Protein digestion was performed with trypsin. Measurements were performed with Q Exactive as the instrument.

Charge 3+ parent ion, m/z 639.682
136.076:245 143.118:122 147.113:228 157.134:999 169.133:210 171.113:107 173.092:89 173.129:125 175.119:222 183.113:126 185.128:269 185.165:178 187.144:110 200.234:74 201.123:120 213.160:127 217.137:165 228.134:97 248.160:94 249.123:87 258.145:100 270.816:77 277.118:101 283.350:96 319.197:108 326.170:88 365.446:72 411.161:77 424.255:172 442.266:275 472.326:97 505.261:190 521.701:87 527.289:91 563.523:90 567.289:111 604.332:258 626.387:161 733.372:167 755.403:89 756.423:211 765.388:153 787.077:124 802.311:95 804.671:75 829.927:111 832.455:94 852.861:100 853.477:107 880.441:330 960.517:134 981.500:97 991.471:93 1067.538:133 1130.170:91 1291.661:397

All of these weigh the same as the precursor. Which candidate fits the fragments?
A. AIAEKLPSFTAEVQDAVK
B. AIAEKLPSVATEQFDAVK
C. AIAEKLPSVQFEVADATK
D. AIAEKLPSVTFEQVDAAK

C: AIAEKLPSVQFEVADATK. A count of matched b and y ions gives 5 for A, 4 for B, 10 for C and 4 for D.

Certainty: 0.99
Fragment annotation:
y1	147.113
y2	248.160
y3	319.197
y5	505.261
y6	604.332
y7	733.372
y8	880.441
y12	1291.661
b2	185.128
b6	626.387
y9-NH3	991.471
a2	157.134
internal IAEK	442.266